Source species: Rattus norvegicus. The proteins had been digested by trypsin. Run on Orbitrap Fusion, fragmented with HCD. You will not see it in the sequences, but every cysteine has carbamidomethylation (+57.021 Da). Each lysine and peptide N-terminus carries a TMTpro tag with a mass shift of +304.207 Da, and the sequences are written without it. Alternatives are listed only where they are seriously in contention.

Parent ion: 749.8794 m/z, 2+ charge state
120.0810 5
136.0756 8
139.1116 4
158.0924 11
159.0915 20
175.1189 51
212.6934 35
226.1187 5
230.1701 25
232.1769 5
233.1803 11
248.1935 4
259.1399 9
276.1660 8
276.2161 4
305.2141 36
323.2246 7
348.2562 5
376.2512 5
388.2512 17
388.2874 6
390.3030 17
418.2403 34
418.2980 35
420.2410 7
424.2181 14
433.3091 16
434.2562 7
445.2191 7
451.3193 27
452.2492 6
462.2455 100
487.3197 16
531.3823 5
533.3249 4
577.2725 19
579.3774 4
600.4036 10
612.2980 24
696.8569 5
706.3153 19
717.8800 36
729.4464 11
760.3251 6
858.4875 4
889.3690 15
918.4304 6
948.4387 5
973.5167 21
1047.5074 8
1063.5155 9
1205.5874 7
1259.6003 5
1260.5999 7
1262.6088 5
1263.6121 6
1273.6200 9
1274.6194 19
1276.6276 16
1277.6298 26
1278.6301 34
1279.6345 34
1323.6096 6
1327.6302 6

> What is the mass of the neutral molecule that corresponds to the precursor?
1497.744 Da, the result of (m/z minus 1.00728) times 2.

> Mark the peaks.
y1-NH3 (158.09), W immonium (159.09), y1 (175.12), y2-NH3 (259.14), y2 (276.17), intact tag (305.21), y3-NH3 (445.22), b1 (452.25), y3 (462.25), b2-CH4SO (487.32), y4 (577.27), b3-CH4SO (600.40), y5 (706.32), precursor-CH4SO²⁺ (717.88), b4-CH4SO (729.45), b5-CH4SO (858.49), y7 (948.44), b6-CH4SO (973.52), y8 (1047.51), b7-H2O (1205.59)

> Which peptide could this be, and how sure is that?
M(ox)VLEEDWTR - very high

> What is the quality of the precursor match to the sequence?
The calculated value is m/z 749.8802, and the resulting error is -1.0 ppm.

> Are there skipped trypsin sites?
Zero missed sites.